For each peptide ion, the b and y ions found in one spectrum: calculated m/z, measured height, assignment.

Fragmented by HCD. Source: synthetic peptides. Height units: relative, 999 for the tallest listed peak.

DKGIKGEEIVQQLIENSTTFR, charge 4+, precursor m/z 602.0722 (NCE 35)
175.119|320 y1+
244.129|170 b2+
262.645|20 y4++
301.151|40 b3+
306.161|20 y5++
322.187|190 y2+
357.201|50 b10+++
363.182|20 y6++
364.701|10 b7++
399.887|310 b11+++
414.235|330 b4+
423.235|350 y3+
427.704|20 y7++
429.222|100 b8++
442.574|150 b12+++
480.268|60 b13+++
484.246|60 y8++
485.764|539 b9++
524.283|350 y4+
535.298|759 b10++
540.788|40 y9++
542.330|90 b5+
599.327|739 b11++
604.817|30 y10++
611.315|350 y5+
663.357|889 b12++
702.379|20 y18+++
719.899|220 b13++
725.358|659 y6+
728.394|50 b7+
776.441|20 b14++
854.400|999 y7+
857.436|90 b8+
932.476|20 y16++
967.484|400 y8+
970.520|190 b9+
1069.589|90 b10+
1080.568|20 y9+
1081.576|20 y19++

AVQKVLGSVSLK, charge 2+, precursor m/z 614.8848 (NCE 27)
147.113|240 y1+
171.113|310 b2+
260.197|130 y2+
299.171|430 b3+
347.229|190 y3+
427.266|150 b4+
441.774|20 b9++
446.297|50 y4+
465.803|130 y9++
485.290|40 b10++
526.335|500 b5+
529.832|589 y10++
533.329|110 y5+
579.366|190 y11++
590.351|709 y6+
639.419|280 b6+
696.440|60 b7+
703.435|999 y7+
783.472|40 b8+
802.503|999 y8+
882.541|70 b9+
930.598|749 y9+
969.573|100 b10+
1058.657|280 y10+
1082.657|80 b11+

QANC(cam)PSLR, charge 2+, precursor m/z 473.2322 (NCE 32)
175.119|180 y1+
200.103|70 b2+
236.648|40 y4++
288.203|70 y2+
314.146|200 b3+
316.663|70 y5++
375.235|160 y3+
472.288|999 y4+
632.318|240 y5+
746.361|460 y6+
817.398|130 y7+

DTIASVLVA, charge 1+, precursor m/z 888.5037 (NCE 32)
217.082|333 b2+
330.166|999 b3+
401.203|999 b4+
488.235|666 b5+
587.304|666 b6+
700.388|291 b7+

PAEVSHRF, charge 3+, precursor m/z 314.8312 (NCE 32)
169.097|160 b2+
230.127|100 y3++
273.643|130 y4++
298.140|180 b3+
322.187|230 y2+
323.177|60 y5++
459.246|320 y3+
546.278|999 y4+
645.347|460 y5+
774.389|90 y6+

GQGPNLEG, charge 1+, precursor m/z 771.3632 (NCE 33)
186.087|319 b2+
205.082|64 y2+
243.109|298 b3+
529.262|999 y5+
567.289|680 b6+
586.283|723 y6+
696.331|383 b7+